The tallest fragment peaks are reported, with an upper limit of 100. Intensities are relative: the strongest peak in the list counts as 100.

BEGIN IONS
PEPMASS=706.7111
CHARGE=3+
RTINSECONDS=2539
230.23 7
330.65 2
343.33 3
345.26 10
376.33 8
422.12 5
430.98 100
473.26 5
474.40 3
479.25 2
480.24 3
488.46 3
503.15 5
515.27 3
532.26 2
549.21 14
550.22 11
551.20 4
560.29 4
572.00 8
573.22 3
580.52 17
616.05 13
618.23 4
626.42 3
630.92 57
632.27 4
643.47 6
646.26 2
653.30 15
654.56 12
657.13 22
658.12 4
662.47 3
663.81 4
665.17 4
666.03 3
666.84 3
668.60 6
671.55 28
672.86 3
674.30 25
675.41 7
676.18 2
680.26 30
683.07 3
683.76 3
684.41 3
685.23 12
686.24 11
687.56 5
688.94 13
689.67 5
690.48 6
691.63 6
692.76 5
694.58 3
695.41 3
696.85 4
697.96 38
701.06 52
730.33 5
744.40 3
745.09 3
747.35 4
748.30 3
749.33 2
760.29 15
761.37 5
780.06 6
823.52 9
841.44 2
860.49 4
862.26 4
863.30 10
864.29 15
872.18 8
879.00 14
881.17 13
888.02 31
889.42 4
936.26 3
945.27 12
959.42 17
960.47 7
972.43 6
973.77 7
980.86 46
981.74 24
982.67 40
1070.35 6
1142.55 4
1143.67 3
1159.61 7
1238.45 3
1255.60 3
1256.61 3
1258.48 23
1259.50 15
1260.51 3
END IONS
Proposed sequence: [TMT6plex]-DQSAEQAPSDLSQRK[TMT6plex], confident
Modified residues: a TMT 6/10/11-plex tag on the N-terminus and a TMT 6/10/11-plex tag on K15
Elemental formula: C82[13C]8H150N24[15N]2O32
Theoretical neutral mass: 2117.1119 Da
Error: -0.2 ppm
Protein match: Deubiquitinating protein VCPIP1 (Vcpip1, Q8CDG3)
Residues: 1125-1139
Taxon: Mus musculus
Order taken from the database: P8-D10, S12-R14
Assignments: 345.26 = b1, 376.33 = y1, 430.98 = y5(2+), 473.26 = b2, 515.27 = y2-NH3, 549.21 = y13(3+), 560.29 = b3, 580.52 = y8(2+), 616.05 = y9(2+), 680.26 = y10(2+), 744.40 = y11(2+), 747.35 = y4, 760.29 = b5, 761.37 = b5 isotope, 823.52 = y13(2+), 860.49 = y5, 863.30 = b14-NH3(2+) or b14-H2O(2+), 872.18 = b14(2+), 959.42 = b7, 960.47 = b7 isotope, 1159.61 = y8, 1258.48 = b10, 1259.50 = b10 isotope

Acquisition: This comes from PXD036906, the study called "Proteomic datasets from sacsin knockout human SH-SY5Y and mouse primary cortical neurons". The sample was taken from Mus musculus. Protease for the digest: trypsin. The fragmentation method was CID. The fragment scans are low resolution (about ±0.5 m/z).